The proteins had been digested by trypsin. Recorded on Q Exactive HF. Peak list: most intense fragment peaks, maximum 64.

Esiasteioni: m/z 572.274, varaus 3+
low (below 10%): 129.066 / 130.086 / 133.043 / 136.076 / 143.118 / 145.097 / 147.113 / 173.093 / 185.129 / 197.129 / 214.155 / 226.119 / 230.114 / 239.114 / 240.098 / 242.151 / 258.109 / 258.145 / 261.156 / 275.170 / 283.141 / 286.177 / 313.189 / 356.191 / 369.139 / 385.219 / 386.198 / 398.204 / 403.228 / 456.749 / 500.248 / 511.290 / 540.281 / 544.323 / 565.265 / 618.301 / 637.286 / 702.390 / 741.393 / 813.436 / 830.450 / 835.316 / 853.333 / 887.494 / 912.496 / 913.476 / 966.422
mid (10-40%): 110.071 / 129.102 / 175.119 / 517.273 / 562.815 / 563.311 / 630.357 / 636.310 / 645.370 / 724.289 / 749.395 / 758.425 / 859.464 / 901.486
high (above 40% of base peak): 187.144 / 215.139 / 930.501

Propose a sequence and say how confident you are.
THPQTALLESSC(+57.02)ENK
Conf.: 0.99

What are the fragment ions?
imm H	110.07
y1-H2O	129.10
y1-NH3	130.09
imm C(cam)	133.04
y1	147.11
b2	239.11
y2	261.16
b5^2+	283.14
b6-H2O	618.30
b6	636.31
y6	724.29
b7	749.40
y7	853.33
y8	966.42

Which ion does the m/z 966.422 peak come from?
m/z 966.422: y8, the last 8 residues (LESSCENK), charge 1+.